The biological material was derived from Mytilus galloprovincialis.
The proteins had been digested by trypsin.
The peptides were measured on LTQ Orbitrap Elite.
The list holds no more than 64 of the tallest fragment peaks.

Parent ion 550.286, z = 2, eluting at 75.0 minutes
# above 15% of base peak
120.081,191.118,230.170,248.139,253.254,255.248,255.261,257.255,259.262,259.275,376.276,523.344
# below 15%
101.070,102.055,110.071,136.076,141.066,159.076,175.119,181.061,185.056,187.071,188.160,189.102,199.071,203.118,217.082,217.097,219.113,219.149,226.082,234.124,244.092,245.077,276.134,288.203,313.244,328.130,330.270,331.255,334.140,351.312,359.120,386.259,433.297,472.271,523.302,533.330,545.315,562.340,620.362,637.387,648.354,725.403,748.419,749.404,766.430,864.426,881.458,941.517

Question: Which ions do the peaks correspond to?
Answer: 120.081 imm F, 376.276 y1, 191.118 a2, 230.170 cleaved tag, 523.344 y2, 637.387 y3, 219.113 b2, 217.082 DE-CO internal, 334.140 b3, 245.077 DE internal, 620.362 y3-NH3, 766.430 y4, 881.458 y5, 187.071 AD internal, 102.055 imm E, 159.076 AD-CO internal, 748.419 y4-H2O, 749.404 y4-NH3, 864.426 y5-NH3, 244.092 EN internal, 226.082 EN-H2O internal, 359.120 DEN internal

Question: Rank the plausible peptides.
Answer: FADENFK[TMT6plex]
Assignment confidence: 98%
Lower-ranked matches: none in contention